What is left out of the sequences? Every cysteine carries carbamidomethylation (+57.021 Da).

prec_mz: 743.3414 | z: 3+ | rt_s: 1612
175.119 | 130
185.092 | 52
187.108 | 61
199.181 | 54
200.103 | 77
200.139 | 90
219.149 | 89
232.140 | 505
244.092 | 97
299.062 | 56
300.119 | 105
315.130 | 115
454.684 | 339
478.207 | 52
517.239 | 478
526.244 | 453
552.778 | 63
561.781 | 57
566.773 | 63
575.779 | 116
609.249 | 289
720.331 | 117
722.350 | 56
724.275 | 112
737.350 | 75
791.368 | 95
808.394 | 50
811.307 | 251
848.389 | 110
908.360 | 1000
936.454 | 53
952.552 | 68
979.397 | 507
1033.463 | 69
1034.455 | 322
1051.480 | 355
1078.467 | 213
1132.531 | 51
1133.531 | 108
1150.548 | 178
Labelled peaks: 175.119 -> y1 +R; 232.140 -> y2 +G; 478.207 -> y4 +MD; 609.249 -> y5 +M; 724.275 -> y6 +D; 811.307 -> y7 +S; 908.360 -> y8 +P; 454.684 -> y8²⁺; 979.397 -> y9 +A; 1078.467 -> y10 +V; 200.103 -> b2 +QA; 737.350 -> b7; 808.394 -> b8 +A; 936.454 -> b10 +GA; 1051.480 -> b11 +D; 526.244 -> b11²⁺; 1150.548 -> b12 +V; 575.779 -> b12²⁺; 720.331 -> b7-NH3; 791.368 -> b8-NH3; 848.389 -> b9-NH3; 1033.463 -> b11-H2O; 1034.455 -> b11-NH3; 517.239 -> b11-H2O²⁺; 1132.531 -> b12-H2O; 1133.531 -> b12-NH3; 566.773 -> b12-H2O²⁺; 185.092 -> internal PS; 244.092 -> internal GAD; 300.119 -> internal PSD; 315.130 -> internal AGAD
Peptide: QALSHAEAGADVVAPSDMMDGR, high
Mods: none
Elemental formula: C90H146N28O34S2
Calculated mass: 2226.9998 Da
Mass error: +1.2 ppm
Bonds covered: 14 of 21
Species: Aliivibrio salmonicida
Measured neutral mass: 2227.002 Da
Order taken from the database: Q1-A2, L3-E7, G9-A10, M19-D20

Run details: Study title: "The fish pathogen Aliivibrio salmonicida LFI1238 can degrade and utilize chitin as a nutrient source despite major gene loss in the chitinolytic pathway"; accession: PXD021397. The sample is from Aliivibrio salmonicida LFI1238. Conditions of this sample: strain: LFI1238; medium: minimal medium with 1% beta-chitin as sole carbon source; time: mid-exponential phase. Digestion: trypsin. Instrument = Q Exactive; fragmentation = HCD.